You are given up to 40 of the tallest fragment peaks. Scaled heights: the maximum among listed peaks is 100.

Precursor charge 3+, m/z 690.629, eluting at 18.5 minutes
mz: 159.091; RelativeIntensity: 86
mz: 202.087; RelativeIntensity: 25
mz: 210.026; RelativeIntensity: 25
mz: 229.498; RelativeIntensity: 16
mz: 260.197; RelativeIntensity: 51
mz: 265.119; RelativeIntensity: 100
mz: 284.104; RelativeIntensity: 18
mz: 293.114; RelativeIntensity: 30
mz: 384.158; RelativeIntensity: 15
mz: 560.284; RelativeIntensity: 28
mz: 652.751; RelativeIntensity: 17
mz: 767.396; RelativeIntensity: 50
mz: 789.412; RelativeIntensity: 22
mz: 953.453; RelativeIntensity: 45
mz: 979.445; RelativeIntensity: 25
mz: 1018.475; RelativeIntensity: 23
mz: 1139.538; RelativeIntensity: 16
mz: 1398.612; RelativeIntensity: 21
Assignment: YEWNNNC(cam)ANDGDNKDIK
Confidence: 90%
Mods: carbamidomethylation on C7 | Chemical formula: C85H124N26O33S | Calculated mass: 2068.8545 Da | Share of listed intensity explained: 51% | Bonds covered: 4 of 16 | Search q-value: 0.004 | Order taken from the database: Y1-E2, W3-A8, N9-D10, G11-D15, I16-K17
Fragment ions:
mz: 159.091; RelativeIntensity: 86; assignment: immonium W
mz: 202.087; RelativeIntensity: 25; assignment: n/a
mz: 210.026; RelativeIntensity: 25; assignment: n/a
mz: 229.498; RelativeIntensity: 16; assignment: n/a
mz: 260.197; RelativeIntensity: 51; assignment: y2
mz: 265.119; RelativeIntensity: 100; assignment: a2
mz: 284.104; RelativeIntensity: 18; assignment: n/a
mz: 293.114; RelativeIntensity: 30; assignment: b2
mz: 384.158; RelativeIntensity: 15; assignment: n/a
mz: 560.284; RelativeIntensity: 28; assignment: n/a
mz: 652.751; RelativeIntensity: 17; assignment: n/a
mz: 767.396; RelativeIntensity: 50; assignment: n/a
mz: 789.412; RelativeIntensity: 22; assignment: y7
mz: 953.453; RelativeIntensity: 45; assignment: n/a
mz: 979.445; RelativeIntensity: 25; assignment: n/a
mz: 1018.475; RelativeIntensity: 23; assignment: y9
mz: 1139.538; RelativeIntensity: 16; assignment: n/a
mz: 1398.612; RelativeIntensity: 21; assignment: n/a

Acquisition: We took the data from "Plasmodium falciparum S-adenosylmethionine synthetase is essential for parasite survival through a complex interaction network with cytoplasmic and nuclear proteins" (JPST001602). Sample details: organism: Plasmodium falciparum; strain: NF54; extract: streptavidin pull-down of biotinylated proteins; method: nanoLC-MS/MS Orbitrap Exploris 480 DDA positive mode. Enzyme used for proteolysis: trypsin. The data were collected using HCD fragmentation.